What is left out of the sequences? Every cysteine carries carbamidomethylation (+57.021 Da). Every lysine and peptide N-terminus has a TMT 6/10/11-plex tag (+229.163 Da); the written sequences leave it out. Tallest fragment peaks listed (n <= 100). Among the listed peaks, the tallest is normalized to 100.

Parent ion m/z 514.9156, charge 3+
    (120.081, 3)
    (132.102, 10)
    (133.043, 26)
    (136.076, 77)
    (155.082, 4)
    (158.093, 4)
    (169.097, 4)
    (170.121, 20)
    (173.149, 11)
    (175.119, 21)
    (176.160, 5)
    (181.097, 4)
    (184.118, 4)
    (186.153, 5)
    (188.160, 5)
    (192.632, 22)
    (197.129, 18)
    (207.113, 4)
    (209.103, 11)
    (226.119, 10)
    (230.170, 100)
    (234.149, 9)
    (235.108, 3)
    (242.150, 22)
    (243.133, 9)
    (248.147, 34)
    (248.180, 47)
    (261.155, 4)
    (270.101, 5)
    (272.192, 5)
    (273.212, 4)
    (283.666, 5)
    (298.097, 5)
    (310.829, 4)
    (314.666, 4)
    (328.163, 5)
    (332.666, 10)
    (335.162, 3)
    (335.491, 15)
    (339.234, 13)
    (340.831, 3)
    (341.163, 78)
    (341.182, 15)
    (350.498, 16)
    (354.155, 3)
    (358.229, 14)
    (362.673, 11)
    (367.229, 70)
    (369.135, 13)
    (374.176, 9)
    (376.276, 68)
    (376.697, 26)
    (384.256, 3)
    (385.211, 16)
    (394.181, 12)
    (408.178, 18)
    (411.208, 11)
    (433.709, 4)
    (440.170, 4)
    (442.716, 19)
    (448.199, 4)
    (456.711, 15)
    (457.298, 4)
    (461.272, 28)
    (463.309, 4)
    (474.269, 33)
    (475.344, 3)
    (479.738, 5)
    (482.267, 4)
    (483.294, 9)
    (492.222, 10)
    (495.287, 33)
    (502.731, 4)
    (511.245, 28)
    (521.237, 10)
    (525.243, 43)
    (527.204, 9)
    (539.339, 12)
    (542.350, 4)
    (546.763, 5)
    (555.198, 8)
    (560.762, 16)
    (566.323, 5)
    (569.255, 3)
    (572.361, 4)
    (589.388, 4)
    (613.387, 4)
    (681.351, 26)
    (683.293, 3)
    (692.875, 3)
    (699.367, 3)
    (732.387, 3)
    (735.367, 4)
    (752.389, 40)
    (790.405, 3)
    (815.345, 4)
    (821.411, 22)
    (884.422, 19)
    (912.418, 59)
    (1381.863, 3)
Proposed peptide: HQADACHAYQI
Estimated probability: 0.99
Could also be: none in contention
Modified residues: only the fixed ones
Elemental formula: C63[13C]4H100N19[15N]O20S
Monoisotopic mass: 1541.7248 Da
Matched intensity: 47%
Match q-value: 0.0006
Neutral mass: 1541.725 Da
Cleavage: one end was not made by the enzyme
Order not fixed by the main ion series: Y9-Q10
Peak identities: 132.102 = y1+, 133.043 = imm C(cam), 136.076 = imm Y, 184.118 = b1++, 230.170 = intact tag, 242.150 = y2-H2O+, 243.133 = y2-NH3+, 248.147 = b2++, 283.666 = b3++, 332.666 = b4-NH3++, 339.234 = a1+, 341.182 = b4++, 367.229 = b1+, 369.135 = internal-ACH, 376.697 = b5++, 440.170 = internal-ACHA, 448.199 = b6-NH3++, 456.711 = b6++, 495.287 = b2+, 525.243 = b7++, 560.762 = b8++, 566.323 = b3+, 681.351 = b4+, 735.367 = b5-NH3+, 752.389 = b5+, 884.422 = a6+, 912.418 = b6+

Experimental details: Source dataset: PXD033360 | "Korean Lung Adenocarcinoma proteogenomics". The material is from Homo sapiens. Recorded for this sample: material: lung tissue; clinical group: never-smoker lung adenocarcinoma without EGFR or ALK alteration; extract: tryptic peptides, high-pH reversed-phase fraction, global proteome; fraction: 16. The protein sample was treated with trypsin for digestion. Data were collected with HCD fragmentation on Q Exactive.